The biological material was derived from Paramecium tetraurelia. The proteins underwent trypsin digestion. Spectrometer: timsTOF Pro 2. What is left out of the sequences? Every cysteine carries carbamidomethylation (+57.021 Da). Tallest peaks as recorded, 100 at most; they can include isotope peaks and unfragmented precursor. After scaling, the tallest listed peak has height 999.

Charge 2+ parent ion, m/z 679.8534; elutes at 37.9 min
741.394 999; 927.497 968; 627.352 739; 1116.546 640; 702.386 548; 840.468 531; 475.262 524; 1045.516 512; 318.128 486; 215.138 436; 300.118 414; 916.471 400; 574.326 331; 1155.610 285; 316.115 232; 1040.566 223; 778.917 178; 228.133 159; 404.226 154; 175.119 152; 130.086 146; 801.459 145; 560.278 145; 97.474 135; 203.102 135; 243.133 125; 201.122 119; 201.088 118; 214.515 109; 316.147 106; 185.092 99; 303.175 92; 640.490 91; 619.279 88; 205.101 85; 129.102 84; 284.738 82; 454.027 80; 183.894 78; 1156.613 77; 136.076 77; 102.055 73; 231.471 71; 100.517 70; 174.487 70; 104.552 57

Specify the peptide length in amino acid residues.
Number of residues: 12.

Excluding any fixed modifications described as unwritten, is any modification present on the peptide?
No, there is none to report.

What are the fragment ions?
y1 +R 175.119
y2 +Q 303.175
y3 +T 404.226
y4 +A 475.262
y5 +V 574.326
y6 +Q 702.386
y7 +V 801.459
y8 +D 916.471
y9 +E 1045.516
y10 +A 1116.546
b2 +EL 243.133
a1 102.055
a2 215.138
AED internal 316.115

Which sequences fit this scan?
ELAEDVQVATQR (90%)
Probably mixed in: TTDLSVNPNLQR/2 at m/z 679.36, with b2 203.102, b3 318.128, y5 627.352, y6 741.394, y7 840.468, y8 927.497, y10 1155.610